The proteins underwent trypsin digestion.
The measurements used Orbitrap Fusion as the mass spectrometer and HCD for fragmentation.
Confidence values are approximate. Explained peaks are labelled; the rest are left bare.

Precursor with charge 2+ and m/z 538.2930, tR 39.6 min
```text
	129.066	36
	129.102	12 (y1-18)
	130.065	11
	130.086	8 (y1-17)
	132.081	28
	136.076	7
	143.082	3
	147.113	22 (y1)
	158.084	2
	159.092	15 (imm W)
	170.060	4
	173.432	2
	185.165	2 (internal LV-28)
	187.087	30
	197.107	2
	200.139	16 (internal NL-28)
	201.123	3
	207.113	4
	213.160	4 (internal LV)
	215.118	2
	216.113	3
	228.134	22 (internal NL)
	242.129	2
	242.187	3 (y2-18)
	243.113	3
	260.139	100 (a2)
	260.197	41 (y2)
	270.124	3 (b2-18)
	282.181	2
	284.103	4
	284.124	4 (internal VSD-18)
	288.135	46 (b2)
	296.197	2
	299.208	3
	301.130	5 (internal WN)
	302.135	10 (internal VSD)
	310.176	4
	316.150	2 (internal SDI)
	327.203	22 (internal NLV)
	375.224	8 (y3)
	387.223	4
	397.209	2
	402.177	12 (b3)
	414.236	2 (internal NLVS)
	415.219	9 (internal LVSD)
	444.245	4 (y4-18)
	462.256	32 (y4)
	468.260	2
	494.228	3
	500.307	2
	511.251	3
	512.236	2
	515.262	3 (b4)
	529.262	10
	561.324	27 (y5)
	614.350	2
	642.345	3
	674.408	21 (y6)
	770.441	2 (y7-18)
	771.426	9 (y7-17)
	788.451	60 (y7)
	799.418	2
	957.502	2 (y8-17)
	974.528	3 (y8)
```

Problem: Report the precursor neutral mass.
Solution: 1074.571 Da = 2 × (m/z − 1.00728).

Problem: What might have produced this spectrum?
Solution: TWNLVSDIK 0.99

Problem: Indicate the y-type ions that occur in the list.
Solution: y1, y2, y3, y4, y5, y6, y7 and y8.

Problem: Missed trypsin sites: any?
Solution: Zero missed sites.